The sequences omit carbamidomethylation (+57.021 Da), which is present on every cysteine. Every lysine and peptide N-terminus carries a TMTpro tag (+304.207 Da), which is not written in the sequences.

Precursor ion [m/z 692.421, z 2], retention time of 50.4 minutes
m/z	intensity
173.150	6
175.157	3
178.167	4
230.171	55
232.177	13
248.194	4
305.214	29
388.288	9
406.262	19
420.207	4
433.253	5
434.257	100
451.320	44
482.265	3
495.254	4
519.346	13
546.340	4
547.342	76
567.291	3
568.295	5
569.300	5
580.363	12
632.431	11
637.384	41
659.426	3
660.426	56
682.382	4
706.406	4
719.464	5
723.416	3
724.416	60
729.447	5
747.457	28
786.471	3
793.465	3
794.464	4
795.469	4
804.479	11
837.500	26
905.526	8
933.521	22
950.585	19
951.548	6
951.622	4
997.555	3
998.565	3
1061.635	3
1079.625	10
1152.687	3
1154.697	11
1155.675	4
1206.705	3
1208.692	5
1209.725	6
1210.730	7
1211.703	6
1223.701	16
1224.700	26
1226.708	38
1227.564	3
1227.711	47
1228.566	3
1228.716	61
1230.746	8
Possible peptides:
1. ELLSGEK, 0.65
2. EILSGEK, 0.25
Neutral mass: 1382.827 Da
Fragment assignments for the first candidate:
b1: 434.257
b2: 547.342
y4: 724.416
b3: 660.426
y1: 451.320
y3: 637.384
tag ion: 305.214
b4: 747.457
y5: 837.500
b6: 933.521
a1: 406.262
y6: 950.585
a2: 519.346
y2: 580.363
a3: 632.431
b5: 804.479
a6: 905.526
a4: 719.464
b4-H2O: 729.447
y4-H2O: 706.406
b5-H2O: 786.471

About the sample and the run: Sampled organism(s): Arabidopsis thaliana. Conditions of this sample: material: seedlings; medium: MS solid medium. Peptides were generated by digestion with trypsin. Mass spectrometer: Q Exactive HF. Fragmentation method: HCD.